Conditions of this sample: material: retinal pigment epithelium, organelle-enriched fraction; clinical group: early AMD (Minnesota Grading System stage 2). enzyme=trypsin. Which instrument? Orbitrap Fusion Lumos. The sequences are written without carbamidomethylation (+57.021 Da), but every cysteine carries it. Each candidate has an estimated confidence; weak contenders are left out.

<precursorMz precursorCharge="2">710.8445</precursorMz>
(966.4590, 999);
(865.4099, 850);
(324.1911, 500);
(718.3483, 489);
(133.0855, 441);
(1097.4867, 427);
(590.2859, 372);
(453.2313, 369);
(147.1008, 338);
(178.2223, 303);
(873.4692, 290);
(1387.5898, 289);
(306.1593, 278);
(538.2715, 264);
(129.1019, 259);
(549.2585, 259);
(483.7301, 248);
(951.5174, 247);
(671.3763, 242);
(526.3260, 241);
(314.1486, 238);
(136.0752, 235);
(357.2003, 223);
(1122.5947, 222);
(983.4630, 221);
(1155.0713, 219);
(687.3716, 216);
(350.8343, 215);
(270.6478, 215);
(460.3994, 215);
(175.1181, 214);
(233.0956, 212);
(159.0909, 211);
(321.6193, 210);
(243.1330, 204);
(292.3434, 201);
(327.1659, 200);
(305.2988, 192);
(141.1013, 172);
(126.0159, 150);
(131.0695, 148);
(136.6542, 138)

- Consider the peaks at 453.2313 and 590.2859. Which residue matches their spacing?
  Gap 137.0546: histidine (H), residue mass 137.0589.

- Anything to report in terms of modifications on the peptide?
  Yes - cyclisation to pyroglutamate on the N-terminus.

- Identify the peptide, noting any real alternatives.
  (pyro)-QLVMTFQHFMR
P(correct): 0.99

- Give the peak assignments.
  m/z 966.4590: y_7
m/z 865.4099: y_6
m/z 324.1911: b_3
m/z 718.3483: y_5
m/z 1097.4867: y_8
m/z 590.2859: y_4
m/z 453.2313: y_3
m/z 306.1593: y_2
m/z 538.2715: b_5-H2O
m/z 549.2585: y_8++
m/z 483.7301: y_7++
m/z 175.1181: y_1
m/z 233.0956: int. MT

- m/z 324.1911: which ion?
  m/z 324.1911 is identified as b_3, representing the first 3 residues (QLV), charge 1+.

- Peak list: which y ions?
  y1, y2, y3, y4, y5, y6, y7 and y8.

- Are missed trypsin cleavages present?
  No, none.